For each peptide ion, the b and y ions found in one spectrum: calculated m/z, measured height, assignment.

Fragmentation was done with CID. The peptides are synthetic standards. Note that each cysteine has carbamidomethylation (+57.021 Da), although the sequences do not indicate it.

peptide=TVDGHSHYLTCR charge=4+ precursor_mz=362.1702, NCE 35
168.0784 2 y2^2+
175.1190 20 y1
201.1234 58 b2
218.6023 22 y3^2+
245.4454 6 b7^3+
255.6190 6 b5^2+
275.1443 14 y4^2+
283.8061 8 y6^3+
299.7998 16 b8^3+
312.8167 3 y7^3+
316.1503 29 b3
335.1496 45 y2
337.4945 46 b9^3+
356.6760 34 y5^2+
367.6645 22 b7^2+
371.1771 24 b10^3+
373.1718 2 b4
377.5102 97 y9^3+
415.8525 999 y10^3+
424.5206 5 b11^3+
425.2054 8 y6^2+
436.1973 228 y3
448.8753 709 y11^3+
449.1961 709 b8^2+
468.7214 43 y7^2+
510.2307 1 b5
537.2509 8 y8^2+
549.2814 39 y4
556.2620 9 b10^2+
565.7617 21 y9^2+
597.2627 1 b6
623.2751 17 y10^2+
636.2773 1 b11^2+
672.8093 1 y11^2+
712.3447 5 y5
734.3217 7 b7
849.4036 1 y6
897.3849 1 b8
936.4356 1 y7

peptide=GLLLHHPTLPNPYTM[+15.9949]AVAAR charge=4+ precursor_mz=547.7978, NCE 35
171.1128 20 b2
175.1190 22 y1
208.6344 8 y4^2+
244.1530 10 y5^2+
246.1561 28 y2
256.8220 1 b7^3+
284.1969 51 b3
290.5046 4 b8^3+
317.1932 244 y3
328.1993 7 b9^3+
336.2030 16 b6^2+
368.1945 249 y7^2+
397.2809 62 b4
416.2616 260 y4
430.9154 120 b12^3+
435.2532 81 b8^2+
485.2699 200 b13^3+
487.2987 237 y5
491.7953 91 b9^2+
498.2526 188 y9^2+
518.9525 531 b14^3+
534.3398 90 b5
540.3217 59 b10^2+
555.2740 7 y10^2+
567.9642 83 b15^3+
597.3431 999 b11^2+
603.8004 10 y11^2+
634.3341 231 y6
635.6649 79 y17^3+
645.8695 178 b12^2+
660.3425 6 y12^2+
671.3987 150 b6
673.3595 23 y18^3+
710.8663 10 y13^2+
727.4012 536 b13^2+
735.3818 425 y7
759.3927 1 y14^2+
777.9250 133 b14^2+
827.9221 1 y15^2+
869.4992 2 b8
896.4516 1 y16^2+
898.4451 11 y8
982.5833 19 b9
995.4979 8 y9
1007.5326 1 b19^2+
1193.6790 1 b11

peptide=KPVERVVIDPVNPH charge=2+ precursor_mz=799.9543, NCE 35
253.1295 95 y2
325.2234 5 b3
367.1725 35 y3
454.2660 12 b4
466.2408 7 y4
518.8111 22 b9^2+
563.2936 829 y5
567.3375 8 b10^2+
573.3250 2 y10^2+
610.3671 31 b5
616.8717 12 b11^2+
637.8462 22 y11^2+
673.8932 118 b12^2+
678.3206 75 y6
687.3804 27 y12^2+
709.4355 19 b6
722.4196 111 b13^2+
735.9068 143 y13^2+
791.4046 263 y7
808.5040 21 b7
890.4730 6 y8
921.5880 141 b8
989.5414 7 y9
1036.6150 999 b9
1133.6677 4 b10
1145.6426 15 y10
1232.7361 96 b11
1274.6852 10 y11
1346.7791 286 b12
1373.7535 12 y12
1443.8318 9 b13

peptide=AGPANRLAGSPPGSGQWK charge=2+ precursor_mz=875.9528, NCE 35
297.1557 33 b4
333.1921 99 y2
404.7249 6 b9^2+
411.1987 22 b5
448.2408 6 b10^2+
461.2507 30 y3
472.2352 7 y9^2+
518.2722 77 y4
536.2645 8 y11^2+
545.2936 16 b12^2+
567.2997 96 b6
592.8066 10 y12^2+
605.3042 58 y5
617.3204 24 b14^2+
645.8311 26 b15^2+
662.3256 88 y6
670.8571 23 y13^2+
680.3839 104 b7
709.8604 172 b16^2+
727.8786 50 y14^2+
751.4210 285 b8
759.3784 183 y7
802.9000 211 b17^2+
808.4424 131 b9
811.9235 193 y16^2+
840.4343 119 y17^2+
856.4312 999 y8
895.4744 790 b10
943.4632 111 y9
992.5272 37 b11
1000.4847 253 y10
1071.5217 86 y11
1089.5800 10 b12
1146.6014 63 b13
1184.6058 102 y12
1233.6334 110 b14
1290.6549 76 b15
1340.7069 18 y13
1418.7135 170 b16
1454.7499 8 y14
1525.7870 20 y15
1604.7928 33 b17
1622.8397 18 y16
1679.8612 3 y17

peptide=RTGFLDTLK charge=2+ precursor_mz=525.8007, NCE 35
147.1128 2 y1
258.1561 12 b2
260.1969 101 y2
288.1686 4 b5^2+
295.1814 6 y5^2+
315.1775 26 b3
345.6821 7 b6^2+
361.2445 598 y3
368.7156 1 y6^2+
396.2060 48 b7^2+
452.7480 10 b8^2+
462.2459 61 b4
476.2715 83 y4
575.3300 115 b5
589.3555 21 y5
690.3569 999 b6
736.4240 4 y6
791.4046 388 b7
793.4454 32 y7
894.4931 50 y8
904.4887 504 b8

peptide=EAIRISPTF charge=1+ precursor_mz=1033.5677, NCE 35
364.1867 155 y3
451.2187 48 y4
470.2722 226 b4
564.3028 25 y5
583.3562 69 b5
670.3882 171 b6
720.4039 52 y6
767.4410 49 b7
833.4880 114 y7
868.4887 602 b8
904.5251 999 y8

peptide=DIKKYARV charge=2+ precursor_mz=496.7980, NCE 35
229.1183 13 b2
243.1577 5 b4^2+
274.1874 13 y2
318.6950 26 y5^2+
324.6894 15 b5^2+
345.2245 66 y3
357.2133 17 b3
360.2080 3 b6^2+
382.7425 564 y6^2+
438.2585 96 b7^2+
439.2845 999 y7^2+
485.3082 30 b4
508.2878 431 y4
636.3828 685 y5
648.3715 20 b5
719.4086 6 b6
764.4777 103 y6
875.5098 1 b7
877.5618 1 y7

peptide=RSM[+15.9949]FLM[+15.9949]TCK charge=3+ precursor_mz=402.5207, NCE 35
147.1128 22 y1
154.0754 2 y2^2+
196.0916 19 b3^2+
244.1404 15 b2
269.6258 107 b4^2+
278.1169 80 y4^2+
307.1435 127 y2
326.1678 708 b5^2+
334.6589 70 y5^2+
391.1758 147 b3
408.1911 102 y3
408.1931 102 y6^2+
450.2093 23 b7^2+
481.7108 11 y7^2+
525.2269 10 y8^2+
530.2247 152 b8^2+
538.2442 728 b4
555.2265 999 y4
651.3283 72 b5
668.3106 42 y5
798.3637 2 b6
815.3790 12 y6
899.4114 1 b7

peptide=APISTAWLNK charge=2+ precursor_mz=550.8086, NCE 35
169.0972 79 b2
261.1557 95 y2
282.1812 110 b3
316.1818 8 y5^2+
369.2133 82 b4
374.2398 118 y3
410.2216 5 y7^2+
466.7636 121 y8^2+
470.2609 107 b5
515.2900 999 y9^2+
541.2980 652 b6
560.3191 204 y4
631.3562 231 y5
727.3774 92 b7
732.4039 295 y6
819.4359 882 y7
840.4614 117 b8
932.5200 402 y8
954.5043 76 b9
1029.5728 13 y9